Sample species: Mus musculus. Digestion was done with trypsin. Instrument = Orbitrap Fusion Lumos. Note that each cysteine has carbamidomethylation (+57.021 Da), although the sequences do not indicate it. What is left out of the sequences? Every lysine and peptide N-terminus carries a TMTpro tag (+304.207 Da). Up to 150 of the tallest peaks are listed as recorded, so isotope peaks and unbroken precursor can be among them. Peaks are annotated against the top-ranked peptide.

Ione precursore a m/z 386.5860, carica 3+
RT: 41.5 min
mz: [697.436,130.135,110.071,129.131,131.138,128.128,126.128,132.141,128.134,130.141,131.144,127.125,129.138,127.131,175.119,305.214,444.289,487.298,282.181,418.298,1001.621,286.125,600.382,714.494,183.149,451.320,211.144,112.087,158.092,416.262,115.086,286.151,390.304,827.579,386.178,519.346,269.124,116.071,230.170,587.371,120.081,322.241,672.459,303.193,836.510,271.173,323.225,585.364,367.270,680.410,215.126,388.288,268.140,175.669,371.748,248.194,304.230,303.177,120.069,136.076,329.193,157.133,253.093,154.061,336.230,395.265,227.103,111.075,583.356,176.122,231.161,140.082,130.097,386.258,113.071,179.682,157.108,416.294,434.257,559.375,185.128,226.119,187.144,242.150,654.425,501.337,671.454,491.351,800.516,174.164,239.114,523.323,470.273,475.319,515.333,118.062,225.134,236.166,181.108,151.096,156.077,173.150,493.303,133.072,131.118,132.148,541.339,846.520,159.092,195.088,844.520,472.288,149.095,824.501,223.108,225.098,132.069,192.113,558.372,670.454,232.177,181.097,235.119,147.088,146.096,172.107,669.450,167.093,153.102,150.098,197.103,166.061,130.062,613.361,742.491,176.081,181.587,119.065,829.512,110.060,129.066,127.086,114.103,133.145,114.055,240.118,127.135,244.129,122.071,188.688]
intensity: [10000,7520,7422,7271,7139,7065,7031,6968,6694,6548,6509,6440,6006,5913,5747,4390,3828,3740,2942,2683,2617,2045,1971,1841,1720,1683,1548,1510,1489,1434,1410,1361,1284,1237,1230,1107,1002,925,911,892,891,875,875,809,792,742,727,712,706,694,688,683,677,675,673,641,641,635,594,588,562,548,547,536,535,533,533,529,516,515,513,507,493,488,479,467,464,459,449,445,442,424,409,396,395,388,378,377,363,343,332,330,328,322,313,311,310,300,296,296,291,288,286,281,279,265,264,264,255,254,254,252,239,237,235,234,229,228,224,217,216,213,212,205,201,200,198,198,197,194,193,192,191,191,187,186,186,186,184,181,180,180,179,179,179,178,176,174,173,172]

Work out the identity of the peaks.
175.119: y1
303.177: y2
416.262: y3
487.298: y4
600.382: y5
697.436: y6
231.161: b1++
558.372: b2
671.454: b3
336.230: b3++
742.491: b4
371.748: b4++
157.108: y1-H2O
158.092: y1-NH3
286.151: y2-NH3
470.273: y4-NH3
583.356: y5-NH3
680.410: y6-NH3
541.339: b2-NH3
271.173: b2-NH3++
654.425: b3-NH3
714.494: a4
282.181: int PLA
395.265: int PLAL
523.323: int PLALQ
112.087: imm R-NH3
305.214: whole tag
126.128: tag reporter
127.125: tag reporter
127.131: tag reporter
127.135: tag reporter
128.128: tag reporter
128.134: tag reporter
129.131: tag reporter
129.138: tag reporter
130.135: tag reporter
130.141: tag reporter
131.138: tag reporter
131.144: tag reporter
132.141: tag reporter
132.148: tag reporter
133.145: tag reporter
176.122: y1 M+1

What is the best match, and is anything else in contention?
RPLALQR (prob. 99%)